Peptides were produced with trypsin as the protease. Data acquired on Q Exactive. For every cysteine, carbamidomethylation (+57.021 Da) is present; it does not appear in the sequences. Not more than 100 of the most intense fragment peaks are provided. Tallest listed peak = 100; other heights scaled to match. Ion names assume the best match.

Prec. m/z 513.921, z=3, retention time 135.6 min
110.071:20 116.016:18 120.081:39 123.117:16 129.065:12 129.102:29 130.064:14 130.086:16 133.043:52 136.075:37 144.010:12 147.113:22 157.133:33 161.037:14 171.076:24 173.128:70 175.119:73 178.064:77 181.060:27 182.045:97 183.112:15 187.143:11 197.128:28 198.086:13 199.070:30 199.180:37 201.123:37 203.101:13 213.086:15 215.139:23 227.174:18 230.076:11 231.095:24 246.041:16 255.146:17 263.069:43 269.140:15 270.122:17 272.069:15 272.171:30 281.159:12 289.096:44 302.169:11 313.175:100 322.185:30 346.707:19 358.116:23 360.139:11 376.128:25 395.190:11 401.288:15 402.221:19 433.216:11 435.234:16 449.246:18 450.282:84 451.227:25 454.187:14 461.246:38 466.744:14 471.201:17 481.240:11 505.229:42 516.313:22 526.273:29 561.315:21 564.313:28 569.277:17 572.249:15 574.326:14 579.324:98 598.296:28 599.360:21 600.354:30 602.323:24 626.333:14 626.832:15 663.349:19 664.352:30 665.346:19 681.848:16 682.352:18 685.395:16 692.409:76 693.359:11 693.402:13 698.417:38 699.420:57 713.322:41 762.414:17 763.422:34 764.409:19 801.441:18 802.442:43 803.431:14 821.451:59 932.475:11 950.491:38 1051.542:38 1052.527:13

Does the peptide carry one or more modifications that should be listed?
No, there is none to report.

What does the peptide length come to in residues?
Its length is 12 residues.

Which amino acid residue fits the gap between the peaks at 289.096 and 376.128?
Between the peaks lies a gap of 87.032, matching serine (S), for which the residue mass is 87.032.

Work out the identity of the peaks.
y1 +K 147.113; y3 +FR 450.282; y4 +E 579.324; y5 +L 692.409; y5++ 346.707; y6 +E 821.451; y7 +E 950.491; y8 +T 1051.542; y8++ 526.273; y10++ +SL 626.333; b2 +CQ 289.096; b3 +S 376.128; y1-H2O 129.102; y1-NH3 130.086; y4-H2O 561.315; y4-H2O++ 281.159; y6-H2O++ 402.221; y7-H2O 932.475; y7-H2O++ 466.744; y11-NH3++ 681.848; b2-NH3 272.069; b3-H2O 358.116; b4-H2O 471.201; b5-H2O 572.249; a1 133.043; SLT internal 302.169; TEE internal 360.139; EFR internal 433.216; immonium F 120.081; y10++ M+1 626.832; y11-NH3++ M+1 682.352

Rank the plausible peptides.
- CQSLTEELEFRK (confidence 99%)
Apparently also in the isolation window: DM[Oxidation]VM[Oxidation]DLIR (2+, m/z 512.74): y1 175.119; b2 263.069; y3 401.288; y4 516.313; y5 663.349; y6 762.414